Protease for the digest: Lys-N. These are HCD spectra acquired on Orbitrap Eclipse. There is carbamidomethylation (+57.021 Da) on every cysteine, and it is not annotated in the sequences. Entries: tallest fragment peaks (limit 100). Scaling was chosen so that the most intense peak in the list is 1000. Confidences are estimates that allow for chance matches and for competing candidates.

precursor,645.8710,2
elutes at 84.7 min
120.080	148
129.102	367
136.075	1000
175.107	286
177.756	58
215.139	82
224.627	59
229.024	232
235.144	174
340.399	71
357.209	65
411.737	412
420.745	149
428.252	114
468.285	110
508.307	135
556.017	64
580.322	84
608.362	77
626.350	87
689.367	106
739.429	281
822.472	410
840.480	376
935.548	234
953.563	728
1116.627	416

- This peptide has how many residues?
  12 residues in total.

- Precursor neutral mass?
  It comes to 1289.727 Da, via (m/z − 1.00728) × 2.

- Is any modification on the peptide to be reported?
  No.

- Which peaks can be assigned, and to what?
  175.107: y2 +VG | 357.209: b3 +KDI | 428.252: b4 +A | 626.350: b6 +PT | 739.429: b7 +L | 840.480: b8 +T | 420.745: b8^2 | 953.563: b9 +L | 1116.627: b10 +Y | 608.362: b11^2 +V | 822.472: b8-H2O | 411.737: b8-H2O^2 | 935.548: b9-H2O | 468.285: b9-H2O^2 | 215.139: int(TL) | 136.075: imm Y

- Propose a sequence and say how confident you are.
  KDIAPTLTLYVG
Conf.: very high

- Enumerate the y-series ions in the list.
  y2.